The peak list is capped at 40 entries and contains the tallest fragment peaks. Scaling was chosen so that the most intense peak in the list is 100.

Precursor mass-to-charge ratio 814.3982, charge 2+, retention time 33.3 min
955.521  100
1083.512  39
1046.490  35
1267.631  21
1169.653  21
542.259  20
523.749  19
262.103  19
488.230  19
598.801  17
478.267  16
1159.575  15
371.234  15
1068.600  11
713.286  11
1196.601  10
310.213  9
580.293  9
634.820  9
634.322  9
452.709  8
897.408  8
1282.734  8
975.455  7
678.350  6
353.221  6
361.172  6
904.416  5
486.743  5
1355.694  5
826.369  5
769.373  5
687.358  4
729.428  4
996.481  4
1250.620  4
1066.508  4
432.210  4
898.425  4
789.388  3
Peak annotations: y3 +AGD (262.103), y4 +V (361.172), y5 +A (432.210), b8 (769.373), b10 +WQ (1083.512), b11 +I (1196.601), b12 +A (1267.631), b4-18 (353.221), internal PEGDWQ (713.286)
Peptide: VGITPEGDWQIAVAGD 90%
Elemental formula: C72H110N18O25; Theoretical neutral mass: 1626.7890 Da; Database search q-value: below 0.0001
Likely co-fragmented peptide: KGGGAPASYDAALLTLPEEQALLR (3+, m/z 814.44): y6 (729.428), b9 (789.388), b10 (904.416), y8 (955.521), b11 (975.455), b12 (1046.490), y9 (1068.600), b13 (1159.575), y10 (1169.653), y11 (1282.734)

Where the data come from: Organism of origin: Myxococcus xanthus DK 1622. The sample: strain: DK1622 background; material: cells. The proteins were cleaved with trypsin. Note that the data were acquired on Orbitrap Exploris 480 with HCD fragmentation.